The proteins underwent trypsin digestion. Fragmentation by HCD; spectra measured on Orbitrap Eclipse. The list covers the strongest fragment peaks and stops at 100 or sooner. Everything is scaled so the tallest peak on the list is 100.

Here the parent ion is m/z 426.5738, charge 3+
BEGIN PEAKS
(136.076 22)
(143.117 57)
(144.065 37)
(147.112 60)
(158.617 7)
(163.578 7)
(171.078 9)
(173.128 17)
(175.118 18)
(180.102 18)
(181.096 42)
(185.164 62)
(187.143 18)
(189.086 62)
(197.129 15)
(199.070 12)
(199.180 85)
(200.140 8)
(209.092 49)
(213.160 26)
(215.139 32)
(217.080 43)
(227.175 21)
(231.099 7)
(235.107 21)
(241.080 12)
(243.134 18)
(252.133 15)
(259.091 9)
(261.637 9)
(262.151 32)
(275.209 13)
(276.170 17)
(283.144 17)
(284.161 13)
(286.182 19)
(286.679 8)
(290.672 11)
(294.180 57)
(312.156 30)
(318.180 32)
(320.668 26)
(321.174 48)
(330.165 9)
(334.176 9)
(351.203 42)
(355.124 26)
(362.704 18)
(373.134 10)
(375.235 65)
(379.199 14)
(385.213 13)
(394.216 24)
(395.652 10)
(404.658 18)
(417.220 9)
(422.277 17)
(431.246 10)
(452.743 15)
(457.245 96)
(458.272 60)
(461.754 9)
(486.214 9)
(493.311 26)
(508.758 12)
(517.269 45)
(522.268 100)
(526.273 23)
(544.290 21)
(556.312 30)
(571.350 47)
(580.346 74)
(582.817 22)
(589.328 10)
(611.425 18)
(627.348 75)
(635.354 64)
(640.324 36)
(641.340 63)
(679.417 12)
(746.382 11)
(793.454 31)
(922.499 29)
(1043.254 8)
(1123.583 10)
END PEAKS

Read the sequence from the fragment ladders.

A precursor at m/z 426.5738 with charge 3+ means a neutral mass of 1276.700 Da.

y ladder as read from the C-terminus, with water plus a proton (19.018) as the base:
y1 147.112: +128.094 = K
y2 275.209: +128.097 = K
y3 422.277: +147.068 = F
y4 493.311: +71.034 = A
y5 580.346: +87.035 = S
y6 679.417: +99.071 = V
y7 793.454: +114.037 = N
y8 922.499: +129.045 = E
Last y -> MH+ (whole peptide): 355.21 = an open gap

Reading, N- to C-terminus: <355.21>ENVSAFKK (unresolved stretches are given as masses).

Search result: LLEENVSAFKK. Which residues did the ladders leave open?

LLE accounts for the 355.21 gap (calc. 355.211).
The whole peptide comes to 1276.703 Da, against 1276.700 measured.

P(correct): 99%
Labelled peaks:
147.112: y1
199.180: a2
227.175: b2
275.209: y2
290.672: y5(2+)
355.124: int EEN-H2O
373.134: int EEN
422.277: y3
452.743: y8-H2O(2+)
461.754: y8(2+)
493.311: y4
517.269: y9-H2O(2+)
526.273: y9(2+)
580.346: y5
582.817: y10(2+)
679.417: y6
793.454: y7
922.499: y8